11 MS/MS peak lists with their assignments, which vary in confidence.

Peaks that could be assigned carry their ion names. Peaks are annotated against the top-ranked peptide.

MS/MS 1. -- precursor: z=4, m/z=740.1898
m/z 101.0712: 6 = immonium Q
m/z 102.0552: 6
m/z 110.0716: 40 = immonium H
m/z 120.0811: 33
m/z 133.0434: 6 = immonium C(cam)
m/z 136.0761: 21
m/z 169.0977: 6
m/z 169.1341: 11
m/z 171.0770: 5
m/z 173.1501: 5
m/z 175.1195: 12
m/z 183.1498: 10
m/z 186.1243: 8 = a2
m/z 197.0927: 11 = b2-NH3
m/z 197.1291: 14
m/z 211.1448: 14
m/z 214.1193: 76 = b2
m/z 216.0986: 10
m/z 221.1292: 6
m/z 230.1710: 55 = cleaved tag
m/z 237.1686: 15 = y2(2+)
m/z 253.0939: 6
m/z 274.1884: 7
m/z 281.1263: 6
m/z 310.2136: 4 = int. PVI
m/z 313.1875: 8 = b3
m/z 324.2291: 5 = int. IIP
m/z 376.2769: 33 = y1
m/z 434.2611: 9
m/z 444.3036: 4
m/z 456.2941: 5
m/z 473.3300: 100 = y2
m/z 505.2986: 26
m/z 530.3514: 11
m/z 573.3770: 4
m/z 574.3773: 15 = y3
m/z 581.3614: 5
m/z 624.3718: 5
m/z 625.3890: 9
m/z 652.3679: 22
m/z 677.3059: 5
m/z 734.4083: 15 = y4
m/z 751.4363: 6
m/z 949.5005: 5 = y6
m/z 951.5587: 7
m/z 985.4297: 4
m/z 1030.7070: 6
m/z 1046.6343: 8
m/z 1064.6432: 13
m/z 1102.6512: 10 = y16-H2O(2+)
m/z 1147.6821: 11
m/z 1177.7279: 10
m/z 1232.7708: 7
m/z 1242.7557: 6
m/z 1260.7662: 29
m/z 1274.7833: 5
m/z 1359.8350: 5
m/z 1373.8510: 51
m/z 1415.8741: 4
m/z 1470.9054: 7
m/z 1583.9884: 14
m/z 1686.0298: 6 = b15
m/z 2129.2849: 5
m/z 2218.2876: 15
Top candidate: VNVPVIGGHAGK[+229.1629]TIIPLISQC[+57.0215]TPK[+229.1629]
ID confidence: 90%
Error: -0.0 ppm; Source protein: Malate dehydrogenase, mitochondrial (MDH2, P40926)

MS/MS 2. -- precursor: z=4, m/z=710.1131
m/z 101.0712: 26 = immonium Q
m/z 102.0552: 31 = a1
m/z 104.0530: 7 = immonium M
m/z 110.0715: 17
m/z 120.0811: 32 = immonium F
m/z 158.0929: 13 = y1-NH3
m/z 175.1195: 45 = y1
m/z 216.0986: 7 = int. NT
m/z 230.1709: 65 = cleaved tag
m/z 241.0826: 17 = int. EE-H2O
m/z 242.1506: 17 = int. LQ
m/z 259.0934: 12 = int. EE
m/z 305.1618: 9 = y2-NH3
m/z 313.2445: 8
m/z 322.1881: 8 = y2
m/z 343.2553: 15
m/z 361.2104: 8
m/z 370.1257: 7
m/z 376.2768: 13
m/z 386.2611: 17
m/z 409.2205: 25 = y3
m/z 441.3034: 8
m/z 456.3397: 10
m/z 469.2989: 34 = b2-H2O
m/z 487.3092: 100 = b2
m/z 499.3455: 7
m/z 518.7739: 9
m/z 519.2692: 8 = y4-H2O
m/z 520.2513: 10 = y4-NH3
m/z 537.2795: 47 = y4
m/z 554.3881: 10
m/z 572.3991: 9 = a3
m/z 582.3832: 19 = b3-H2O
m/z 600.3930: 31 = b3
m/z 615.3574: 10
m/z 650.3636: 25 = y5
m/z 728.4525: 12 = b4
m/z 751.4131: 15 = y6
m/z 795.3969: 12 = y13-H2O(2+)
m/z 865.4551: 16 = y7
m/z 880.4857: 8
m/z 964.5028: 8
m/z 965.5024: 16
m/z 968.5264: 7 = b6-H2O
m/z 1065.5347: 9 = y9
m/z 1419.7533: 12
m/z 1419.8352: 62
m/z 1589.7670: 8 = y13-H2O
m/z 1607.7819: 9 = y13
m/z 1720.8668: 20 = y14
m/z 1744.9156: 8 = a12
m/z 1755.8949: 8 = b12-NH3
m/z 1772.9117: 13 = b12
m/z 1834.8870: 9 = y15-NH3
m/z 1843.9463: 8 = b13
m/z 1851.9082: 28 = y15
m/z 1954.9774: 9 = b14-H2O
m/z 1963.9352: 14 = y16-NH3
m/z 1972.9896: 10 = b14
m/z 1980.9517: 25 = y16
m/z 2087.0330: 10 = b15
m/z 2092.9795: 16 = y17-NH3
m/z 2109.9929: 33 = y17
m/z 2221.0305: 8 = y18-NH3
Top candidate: EK[+229.1629]LQEEMLQREEAENTLQSFR
ID confidence: 99%
Error: +0.2 ppm; Source protein: Vimentin (VIM, P08670)

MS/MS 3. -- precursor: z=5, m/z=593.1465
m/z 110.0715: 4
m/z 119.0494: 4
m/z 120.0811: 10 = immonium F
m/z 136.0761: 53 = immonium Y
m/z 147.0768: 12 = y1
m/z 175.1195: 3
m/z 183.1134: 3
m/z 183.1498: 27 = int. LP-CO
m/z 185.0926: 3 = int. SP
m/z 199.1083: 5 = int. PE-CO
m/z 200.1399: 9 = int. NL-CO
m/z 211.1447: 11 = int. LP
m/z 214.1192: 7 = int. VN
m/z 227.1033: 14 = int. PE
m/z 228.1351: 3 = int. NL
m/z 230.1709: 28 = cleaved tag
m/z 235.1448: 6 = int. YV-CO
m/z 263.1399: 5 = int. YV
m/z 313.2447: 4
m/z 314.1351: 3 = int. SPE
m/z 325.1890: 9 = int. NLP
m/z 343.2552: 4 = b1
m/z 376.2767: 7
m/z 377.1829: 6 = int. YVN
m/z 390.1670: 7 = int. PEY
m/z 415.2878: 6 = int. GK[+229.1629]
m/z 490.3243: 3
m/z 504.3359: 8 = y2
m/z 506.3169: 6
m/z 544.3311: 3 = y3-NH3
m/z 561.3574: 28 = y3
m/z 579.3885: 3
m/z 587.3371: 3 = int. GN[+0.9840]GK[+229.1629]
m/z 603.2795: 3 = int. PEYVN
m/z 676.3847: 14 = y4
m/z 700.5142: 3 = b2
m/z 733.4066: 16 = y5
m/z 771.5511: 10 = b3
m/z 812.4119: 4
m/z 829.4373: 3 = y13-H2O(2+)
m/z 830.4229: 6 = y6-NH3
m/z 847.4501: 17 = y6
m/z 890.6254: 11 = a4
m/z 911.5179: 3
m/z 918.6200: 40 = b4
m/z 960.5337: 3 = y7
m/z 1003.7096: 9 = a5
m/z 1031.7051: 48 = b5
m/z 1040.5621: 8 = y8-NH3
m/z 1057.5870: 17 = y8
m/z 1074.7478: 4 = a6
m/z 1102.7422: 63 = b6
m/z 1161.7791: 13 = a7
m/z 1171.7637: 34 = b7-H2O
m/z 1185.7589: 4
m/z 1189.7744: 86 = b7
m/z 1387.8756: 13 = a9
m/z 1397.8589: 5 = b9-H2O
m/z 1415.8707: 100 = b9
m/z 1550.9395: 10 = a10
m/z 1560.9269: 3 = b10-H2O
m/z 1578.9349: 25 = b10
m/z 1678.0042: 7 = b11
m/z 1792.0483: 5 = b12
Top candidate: [+229.1629]-LK[+229.1629]AFLASPEYVNLPINGN[+0.9840]GK[+229.1629]Q
ID confidence: 99%
Error: +0.6 ppm; Source protein: Glutathione S-transferase P (GSTP1, P09211)

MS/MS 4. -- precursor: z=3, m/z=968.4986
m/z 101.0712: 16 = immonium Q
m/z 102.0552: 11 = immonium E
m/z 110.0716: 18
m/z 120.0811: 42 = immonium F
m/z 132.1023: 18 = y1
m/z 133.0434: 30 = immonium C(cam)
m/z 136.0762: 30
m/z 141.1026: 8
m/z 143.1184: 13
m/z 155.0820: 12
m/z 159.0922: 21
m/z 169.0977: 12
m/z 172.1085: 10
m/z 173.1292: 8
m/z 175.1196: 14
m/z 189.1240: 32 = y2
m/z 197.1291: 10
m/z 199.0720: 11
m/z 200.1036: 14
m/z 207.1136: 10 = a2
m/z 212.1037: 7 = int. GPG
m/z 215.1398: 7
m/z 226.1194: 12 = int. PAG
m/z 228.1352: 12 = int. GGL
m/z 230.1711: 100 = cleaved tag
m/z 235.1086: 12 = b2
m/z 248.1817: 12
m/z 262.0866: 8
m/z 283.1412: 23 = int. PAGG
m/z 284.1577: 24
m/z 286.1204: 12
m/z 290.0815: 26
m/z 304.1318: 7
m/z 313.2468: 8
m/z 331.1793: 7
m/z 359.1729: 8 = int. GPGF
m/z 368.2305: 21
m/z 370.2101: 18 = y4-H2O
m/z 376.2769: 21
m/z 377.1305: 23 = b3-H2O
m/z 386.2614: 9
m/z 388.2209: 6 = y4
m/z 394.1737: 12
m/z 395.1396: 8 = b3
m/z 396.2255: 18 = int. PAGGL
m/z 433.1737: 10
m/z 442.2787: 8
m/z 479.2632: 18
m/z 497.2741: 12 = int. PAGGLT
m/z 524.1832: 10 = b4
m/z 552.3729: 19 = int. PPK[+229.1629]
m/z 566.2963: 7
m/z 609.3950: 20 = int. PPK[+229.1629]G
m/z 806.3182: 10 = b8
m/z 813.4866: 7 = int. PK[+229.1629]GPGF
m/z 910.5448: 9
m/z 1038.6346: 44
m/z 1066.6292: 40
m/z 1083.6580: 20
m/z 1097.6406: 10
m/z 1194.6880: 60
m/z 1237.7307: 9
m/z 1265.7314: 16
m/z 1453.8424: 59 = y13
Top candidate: FSC[+57.0215]EPAGGLTSLTEPPK[+229.1629]GPGFGVQAGL
ID confidence: 90%
Error: +0.1 ppm; Source protein: NADH dehydrogenase [ubiquinone] flavoprotein 2, mitochondrial (NDUFV2, P19404)

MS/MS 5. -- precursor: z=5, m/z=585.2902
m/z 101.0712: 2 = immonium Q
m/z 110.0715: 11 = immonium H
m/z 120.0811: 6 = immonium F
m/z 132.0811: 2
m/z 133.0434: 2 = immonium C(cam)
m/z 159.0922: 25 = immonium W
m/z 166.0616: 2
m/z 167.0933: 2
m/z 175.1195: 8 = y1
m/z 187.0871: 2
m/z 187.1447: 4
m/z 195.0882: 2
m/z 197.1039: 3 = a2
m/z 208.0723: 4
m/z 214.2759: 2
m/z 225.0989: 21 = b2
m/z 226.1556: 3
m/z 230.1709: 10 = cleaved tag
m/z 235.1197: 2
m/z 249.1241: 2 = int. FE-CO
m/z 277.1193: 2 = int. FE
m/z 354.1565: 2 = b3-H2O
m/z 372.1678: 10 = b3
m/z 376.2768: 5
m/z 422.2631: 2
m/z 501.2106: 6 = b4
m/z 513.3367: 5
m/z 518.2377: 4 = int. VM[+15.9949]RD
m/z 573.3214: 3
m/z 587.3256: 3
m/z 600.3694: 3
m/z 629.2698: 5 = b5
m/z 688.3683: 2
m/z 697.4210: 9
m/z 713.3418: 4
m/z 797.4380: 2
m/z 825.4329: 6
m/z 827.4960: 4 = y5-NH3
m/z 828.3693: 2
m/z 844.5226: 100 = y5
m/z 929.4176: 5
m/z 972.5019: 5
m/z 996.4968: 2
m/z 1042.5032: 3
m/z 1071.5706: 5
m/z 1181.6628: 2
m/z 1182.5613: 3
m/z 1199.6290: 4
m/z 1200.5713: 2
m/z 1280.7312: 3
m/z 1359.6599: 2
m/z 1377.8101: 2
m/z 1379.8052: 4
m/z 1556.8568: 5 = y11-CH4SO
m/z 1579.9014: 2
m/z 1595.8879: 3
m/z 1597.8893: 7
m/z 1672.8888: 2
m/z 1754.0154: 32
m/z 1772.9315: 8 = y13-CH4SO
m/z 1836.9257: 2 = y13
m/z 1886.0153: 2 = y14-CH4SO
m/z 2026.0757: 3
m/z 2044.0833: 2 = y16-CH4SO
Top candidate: SHFEQWGTLTDC[+57.0215]VVM[+15.9949]RDPNTK[+229.1629]R
ID confidence: 80%
Alternatives: SHFEQW[+15.9949]GTLTDC[+57.0215]VVMRDPNTK[+229.1629]R (prob. 10%)
The doubt is over which residue is modified.

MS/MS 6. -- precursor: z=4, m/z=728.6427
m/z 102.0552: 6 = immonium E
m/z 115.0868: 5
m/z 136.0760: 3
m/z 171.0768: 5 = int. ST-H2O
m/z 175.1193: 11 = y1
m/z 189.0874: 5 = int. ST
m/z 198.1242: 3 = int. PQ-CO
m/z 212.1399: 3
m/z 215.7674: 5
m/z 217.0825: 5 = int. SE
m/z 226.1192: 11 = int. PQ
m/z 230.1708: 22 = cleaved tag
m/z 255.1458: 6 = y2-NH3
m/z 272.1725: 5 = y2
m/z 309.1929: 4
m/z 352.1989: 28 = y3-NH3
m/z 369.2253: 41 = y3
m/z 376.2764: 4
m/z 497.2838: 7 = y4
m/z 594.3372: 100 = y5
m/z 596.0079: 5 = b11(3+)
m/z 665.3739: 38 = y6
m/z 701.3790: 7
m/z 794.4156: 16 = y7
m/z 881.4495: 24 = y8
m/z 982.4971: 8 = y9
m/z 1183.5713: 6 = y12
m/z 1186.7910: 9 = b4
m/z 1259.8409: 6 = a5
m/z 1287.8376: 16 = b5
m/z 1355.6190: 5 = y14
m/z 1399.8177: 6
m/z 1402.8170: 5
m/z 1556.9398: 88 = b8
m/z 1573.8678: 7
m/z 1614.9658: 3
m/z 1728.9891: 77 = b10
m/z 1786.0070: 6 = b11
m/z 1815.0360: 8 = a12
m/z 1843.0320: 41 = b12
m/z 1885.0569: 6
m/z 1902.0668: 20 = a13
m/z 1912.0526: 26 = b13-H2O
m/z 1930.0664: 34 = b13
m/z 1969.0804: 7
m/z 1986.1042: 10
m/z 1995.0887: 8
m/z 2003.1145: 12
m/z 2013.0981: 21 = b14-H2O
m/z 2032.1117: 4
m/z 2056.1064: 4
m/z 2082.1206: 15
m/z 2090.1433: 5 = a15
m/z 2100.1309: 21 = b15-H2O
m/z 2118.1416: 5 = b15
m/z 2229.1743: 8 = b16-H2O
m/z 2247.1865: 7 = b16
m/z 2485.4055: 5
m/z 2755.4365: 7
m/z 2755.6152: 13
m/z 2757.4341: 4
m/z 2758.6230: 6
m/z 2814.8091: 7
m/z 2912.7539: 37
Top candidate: [+229.1629]-NK[+229.1629]QK[+229.1629]TPGN[+0.9840]GDGGSTSEAPQPPR
ID confidence: 95%
Error: +0.4 ppm; Source protein: Mortality factor 4-like protein 2 (MORF4L2, Q15014)

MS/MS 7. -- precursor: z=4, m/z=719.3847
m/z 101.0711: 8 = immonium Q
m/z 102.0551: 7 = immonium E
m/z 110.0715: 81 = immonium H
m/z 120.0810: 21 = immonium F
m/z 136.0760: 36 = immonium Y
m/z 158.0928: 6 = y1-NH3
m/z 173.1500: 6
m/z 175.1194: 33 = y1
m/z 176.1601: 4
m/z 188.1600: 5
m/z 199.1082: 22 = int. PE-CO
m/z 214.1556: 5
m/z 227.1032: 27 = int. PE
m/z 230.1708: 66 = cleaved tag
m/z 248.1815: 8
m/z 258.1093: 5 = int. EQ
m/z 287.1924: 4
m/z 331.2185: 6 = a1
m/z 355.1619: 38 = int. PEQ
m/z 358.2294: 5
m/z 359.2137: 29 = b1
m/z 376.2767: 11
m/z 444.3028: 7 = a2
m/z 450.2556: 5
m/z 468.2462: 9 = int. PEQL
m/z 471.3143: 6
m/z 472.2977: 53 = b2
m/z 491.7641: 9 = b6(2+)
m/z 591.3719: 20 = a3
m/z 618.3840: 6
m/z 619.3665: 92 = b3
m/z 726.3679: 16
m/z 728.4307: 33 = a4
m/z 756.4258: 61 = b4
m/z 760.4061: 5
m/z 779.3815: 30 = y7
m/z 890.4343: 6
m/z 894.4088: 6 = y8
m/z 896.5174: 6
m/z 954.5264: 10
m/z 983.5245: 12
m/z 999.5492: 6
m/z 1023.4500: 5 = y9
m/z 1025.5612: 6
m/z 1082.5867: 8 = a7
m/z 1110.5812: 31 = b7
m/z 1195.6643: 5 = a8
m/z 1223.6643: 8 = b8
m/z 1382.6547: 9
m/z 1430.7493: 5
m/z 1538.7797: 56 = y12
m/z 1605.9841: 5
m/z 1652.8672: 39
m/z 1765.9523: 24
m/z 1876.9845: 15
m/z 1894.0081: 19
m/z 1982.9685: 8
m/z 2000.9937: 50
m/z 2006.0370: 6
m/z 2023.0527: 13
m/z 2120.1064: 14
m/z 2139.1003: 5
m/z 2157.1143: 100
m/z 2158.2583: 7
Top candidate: [+229.1629]-Q[+0.9840]LFHPEQLITGK[+229.1629]EDAANNYAR
ID confidence: 98%
Error: +0.7 ppm

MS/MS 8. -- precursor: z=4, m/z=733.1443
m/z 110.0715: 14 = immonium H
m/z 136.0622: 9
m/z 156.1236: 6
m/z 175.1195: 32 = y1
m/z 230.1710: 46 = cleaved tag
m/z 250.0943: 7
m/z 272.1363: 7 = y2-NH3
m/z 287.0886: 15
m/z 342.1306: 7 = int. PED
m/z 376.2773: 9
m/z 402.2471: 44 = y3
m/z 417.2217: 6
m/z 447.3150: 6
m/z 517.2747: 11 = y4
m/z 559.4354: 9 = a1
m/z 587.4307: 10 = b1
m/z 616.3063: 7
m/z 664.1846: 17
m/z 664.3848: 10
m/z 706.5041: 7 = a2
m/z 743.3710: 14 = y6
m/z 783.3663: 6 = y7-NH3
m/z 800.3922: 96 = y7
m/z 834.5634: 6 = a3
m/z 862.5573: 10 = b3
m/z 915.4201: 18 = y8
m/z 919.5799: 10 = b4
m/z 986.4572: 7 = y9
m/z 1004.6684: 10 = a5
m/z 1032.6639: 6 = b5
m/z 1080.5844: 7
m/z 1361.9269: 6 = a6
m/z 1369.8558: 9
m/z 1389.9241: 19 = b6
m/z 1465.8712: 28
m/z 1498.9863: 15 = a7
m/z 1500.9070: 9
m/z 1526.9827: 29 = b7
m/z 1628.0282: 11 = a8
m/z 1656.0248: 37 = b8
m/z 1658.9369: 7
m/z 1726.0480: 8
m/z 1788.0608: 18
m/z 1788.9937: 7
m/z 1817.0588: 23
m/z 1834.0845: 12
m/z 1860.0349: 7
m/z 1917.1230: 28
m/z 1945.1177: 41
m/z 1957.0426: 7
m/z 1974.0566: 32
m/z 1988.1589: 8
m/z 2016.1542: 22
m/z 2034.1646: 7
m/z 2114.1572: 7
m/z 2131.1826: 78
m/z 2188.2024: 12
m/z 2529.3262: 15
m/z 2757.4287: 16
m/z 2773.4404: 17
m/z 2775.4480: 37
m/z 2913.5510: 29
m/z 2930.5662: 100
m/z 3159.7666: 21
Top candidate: [+229.1629]-K[+229.1629]FQGIK[+229.1629]HEC[+57.0215]QAN[+0.9840]GPEDLNR
ID confidence: 99%
Error: -0.1 ppm; Source protein: Destrin (DSTN, P60981)

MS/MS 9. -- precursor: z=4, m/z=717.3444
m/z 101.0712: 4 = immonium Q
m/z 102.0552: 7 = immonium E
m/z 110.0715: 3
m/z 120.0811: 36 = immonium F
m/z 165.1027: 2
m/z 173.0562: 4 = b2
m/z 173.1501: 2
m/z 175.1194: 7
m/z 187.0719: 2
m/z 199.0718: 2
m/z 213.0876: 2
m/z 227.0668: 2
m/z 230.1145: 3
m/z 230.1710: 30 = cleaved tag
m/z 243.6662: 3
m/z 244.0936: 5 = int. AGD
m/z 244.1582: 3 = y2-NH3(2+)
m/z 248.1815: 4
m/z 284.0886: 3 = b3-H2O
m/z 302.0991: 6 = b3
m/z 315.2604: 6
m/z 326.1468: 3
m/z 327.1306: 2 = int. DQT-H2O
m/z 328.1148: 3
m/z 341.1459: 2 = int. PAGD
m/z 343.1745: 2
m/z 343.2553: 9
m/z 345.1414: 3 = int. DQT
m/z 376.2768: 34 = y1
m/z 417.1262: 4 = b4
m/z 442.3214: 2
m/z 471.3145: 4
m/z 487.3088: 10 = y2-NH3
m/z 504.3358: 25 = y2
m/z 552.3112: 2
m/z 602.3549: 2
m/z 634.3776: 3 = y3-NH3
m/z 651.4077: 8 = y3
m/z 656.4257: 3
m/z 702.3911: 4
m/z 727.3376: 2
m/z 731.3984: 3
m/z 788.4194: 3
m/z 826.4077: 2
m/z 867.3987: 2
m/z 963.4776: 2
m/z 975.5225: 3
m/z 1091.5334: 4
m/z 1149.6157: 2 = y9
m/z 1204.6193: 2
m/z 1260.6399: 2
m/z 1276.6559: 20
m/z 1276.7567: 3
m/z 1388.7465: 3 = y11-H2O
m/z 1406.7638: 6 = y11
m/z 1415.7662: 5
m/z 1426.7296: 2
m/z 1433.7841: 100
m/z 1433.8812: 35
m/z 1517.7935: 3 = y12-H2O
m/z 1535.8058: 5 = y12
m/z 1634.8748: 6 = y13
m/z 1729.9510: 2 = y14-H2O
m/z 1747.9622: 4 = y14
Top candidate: DGEDQTQDTELVETRPAGDGTFQK[+229.1629]
ID confidence: 90%
Error: +0.6 ppm

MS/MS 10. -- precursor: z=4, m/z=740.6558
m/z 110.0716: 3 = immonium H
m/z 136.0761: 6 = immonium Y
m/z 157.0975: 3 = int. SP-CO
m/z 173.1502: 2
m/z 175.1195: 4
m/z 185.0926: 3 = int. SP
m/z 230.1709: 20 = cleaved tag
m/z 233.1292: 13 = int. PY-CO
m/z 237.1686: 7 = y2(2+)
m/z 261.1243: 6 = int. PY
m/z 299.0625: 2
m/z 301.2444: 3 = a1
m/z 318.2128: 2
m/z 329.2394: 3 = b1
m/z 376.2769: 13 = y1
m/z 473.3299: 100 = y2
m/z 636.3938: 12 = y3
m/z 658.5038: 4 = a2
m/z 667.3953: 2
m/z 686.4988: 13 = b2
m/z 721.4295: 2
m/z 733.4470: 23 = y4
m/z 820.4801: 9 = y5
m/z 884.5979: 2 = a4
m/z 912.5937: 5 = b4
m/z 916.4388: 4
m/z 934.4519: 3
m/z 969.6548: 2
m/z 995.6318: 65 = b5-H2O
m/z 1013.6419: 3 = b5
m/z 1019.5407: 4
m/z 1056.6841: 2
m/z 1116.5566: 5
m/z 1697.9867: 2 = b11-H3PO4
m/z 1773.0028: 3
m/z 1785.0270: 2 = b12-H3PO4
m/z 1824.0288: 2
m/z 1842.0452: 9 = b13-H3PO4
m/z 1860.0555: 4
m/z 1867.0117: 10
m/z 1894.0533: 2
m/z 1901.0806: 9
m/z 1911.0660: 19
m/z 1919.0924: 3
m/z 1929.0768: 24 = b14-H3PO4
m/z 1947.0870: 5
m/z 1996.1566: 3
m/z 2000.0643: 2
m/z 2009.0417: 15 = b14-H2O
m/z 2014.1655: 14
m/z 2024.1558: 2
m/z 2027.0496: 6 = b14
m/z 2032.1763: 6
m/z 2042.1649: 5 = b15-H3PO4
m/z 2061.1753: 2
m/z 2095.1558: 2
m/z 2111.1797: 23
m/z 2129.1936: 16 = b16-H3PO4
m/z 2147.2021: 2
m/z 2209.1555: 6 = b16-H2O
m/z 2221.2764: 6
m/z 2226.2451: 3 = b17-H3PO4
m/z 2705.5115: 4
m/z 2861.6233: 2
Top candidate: [+229.1629]-VK[+229.1629]PETPPRQS[+79.9663]HSGSISPYPK[+229.1629]
ID confidence: 35%
Alternatives: [+229.1629]-VK[+229.1629]PETPPRQSHS[+79.9663]GSISPYPK[+229.1629] (prob. 25%); [+229.1629]-VK[+229.1629]PETPPRQSHSGS[+79.9663]ISPYPK[+229.1629] (prob. 25%); [+229.1629]-VK[+229.1629]PET[+79.9663]PPRQSHSGSISPYPK[+229.1629] (prob. 10%)
The doubt is over which residue is modified.
Source protein: Serine/arginine repetitive matrix protein 2 (SRRM2, Q9UQ35)

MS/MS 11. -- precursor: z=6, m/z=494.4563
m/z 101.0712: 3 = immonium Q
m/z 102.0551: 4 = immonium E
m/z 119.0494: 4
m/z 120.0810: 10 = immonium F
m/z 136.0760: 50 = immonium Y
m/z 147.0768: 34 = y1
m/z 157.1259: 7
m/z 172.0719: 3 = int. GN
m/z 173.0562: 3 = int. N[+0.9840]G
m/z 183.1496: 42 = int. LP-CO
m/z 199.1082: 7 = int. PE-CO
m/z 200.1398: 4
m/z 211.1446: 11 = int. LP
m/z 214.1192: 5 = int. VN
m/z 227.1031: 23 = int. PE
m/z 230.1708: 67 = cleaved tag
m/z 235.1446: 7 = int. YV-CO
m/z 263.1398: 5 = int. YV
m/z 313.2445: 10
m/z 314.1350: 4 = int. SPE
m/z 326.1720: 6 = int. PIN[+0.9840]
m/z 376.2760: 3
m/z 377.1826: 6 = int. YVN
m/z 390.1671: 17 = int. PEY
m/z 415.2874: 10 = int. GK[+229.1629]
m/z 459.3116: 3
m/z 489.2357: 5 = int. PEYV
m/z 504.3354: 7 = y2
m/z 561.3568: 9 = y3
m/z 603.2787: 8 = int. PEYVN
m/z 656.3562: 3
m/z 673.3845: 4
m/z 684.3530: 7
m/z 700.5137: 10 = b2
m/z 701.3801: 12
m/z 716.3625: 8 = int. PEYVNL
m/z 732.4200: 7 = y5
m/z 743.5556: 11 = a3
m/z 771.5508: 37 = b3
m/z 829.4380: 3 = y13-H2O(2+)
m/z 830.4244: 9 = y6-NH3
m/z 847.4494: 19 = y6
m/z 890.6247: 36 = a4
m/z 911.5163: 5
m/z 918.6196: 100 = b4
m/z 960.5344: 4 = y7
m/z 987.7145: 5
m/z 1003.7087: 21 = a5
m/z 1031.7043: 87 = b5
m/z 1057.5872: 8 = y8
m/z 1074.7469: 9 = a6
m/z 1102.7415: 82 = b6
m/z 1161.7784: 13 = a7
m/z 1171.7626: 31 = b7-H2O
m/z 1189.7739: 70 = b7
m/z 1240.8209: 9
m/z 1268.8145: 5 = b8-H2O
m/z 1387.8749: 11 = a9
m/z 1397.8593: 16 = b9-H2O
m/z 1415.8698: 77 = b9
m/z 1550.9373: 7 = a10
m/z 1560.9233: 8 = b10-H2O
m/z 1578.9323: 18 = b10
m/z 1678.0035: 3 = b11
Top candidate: [+229.1629]-LK[+229.1629]AFLASPEYVNLPIN[+0.9840]GNGK[+229.1629]Q
ID confidence: 90%
Alternatives: [+229.1629]-LK[+229.1629]AFLASPEYVNLPINGN[+0.9840]GK[+229.1629]Q (prob. 10%)
The doubt is over which residue is modified.
Error: -0.1 ppm; Source protein: Glutathione S-transferase P (GSTP1, P09211)

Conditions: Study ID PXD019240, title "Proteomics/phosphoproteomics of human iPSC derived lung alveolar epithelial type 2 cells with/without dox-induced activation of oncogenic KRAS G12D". Taxon: Homo sapiens. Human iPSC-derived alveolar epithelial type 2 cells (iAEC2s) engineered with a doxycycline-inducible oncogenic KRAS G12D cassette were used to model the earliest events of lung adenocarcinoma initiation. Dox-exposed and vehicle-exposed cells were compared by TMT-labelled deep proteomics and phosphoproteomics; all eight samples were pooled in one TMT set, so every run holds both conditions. Proteolytic enzyme: trypsin. MS used: Q Exactive HF-X. Fragment peaks have been charge-reduced to 1+ wherever their charge could be determined.